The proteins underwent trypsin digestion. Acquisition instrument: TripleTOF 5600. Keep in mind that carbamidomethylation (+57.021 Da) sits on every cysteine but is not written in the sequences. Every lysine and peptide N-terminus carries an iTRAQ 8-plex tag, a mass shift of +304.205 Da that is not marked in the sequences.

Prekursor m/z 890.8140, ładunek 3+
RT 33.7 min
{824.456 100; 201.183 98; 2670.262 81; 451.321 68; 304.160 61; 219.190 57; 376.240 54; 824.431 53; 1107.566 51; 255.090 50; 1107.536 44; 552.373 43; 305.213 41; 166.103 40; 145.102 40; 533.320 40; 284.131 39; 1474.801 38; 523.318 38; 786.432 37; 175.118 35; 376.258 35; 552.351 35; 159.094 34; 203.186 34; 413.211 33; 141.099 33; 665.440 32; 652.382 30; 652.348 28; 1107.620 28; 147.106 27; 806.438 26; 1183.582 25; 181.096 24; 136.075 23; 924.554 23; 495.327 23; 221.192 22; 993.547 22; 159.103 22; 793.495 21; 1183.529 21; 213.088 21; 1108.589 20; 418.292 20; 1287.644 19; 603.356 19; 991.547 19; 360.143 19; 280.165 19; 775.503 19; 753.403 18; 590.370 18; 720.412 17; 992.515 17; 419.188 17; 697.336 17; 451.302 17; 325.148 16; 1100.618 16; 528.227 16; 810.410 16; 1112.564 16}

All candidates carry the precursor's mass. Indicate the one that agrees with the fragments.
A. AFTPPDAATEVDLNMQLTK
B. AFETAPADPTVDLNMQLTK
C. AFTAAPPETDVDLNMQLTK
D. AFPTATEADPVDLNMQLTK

B (AFETAPADPTVDLNMQLTK). Matched b and y ion counts: 6 for A, 10 for B, 6 for C and 6 for D.

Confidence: 0.99
Annotation: whole tag (305.213); y1 (451.321); a2 (495.327); b2 (523.318); y2 (552.373); b3 (652.348); y3 (665.440); b4 (753.403); y4-18 (775.503); y4 (793.495); b5-18 (806.438); b5 (824.456); y5 (924.554); b8 (1107.566); b10-18 (1287.644)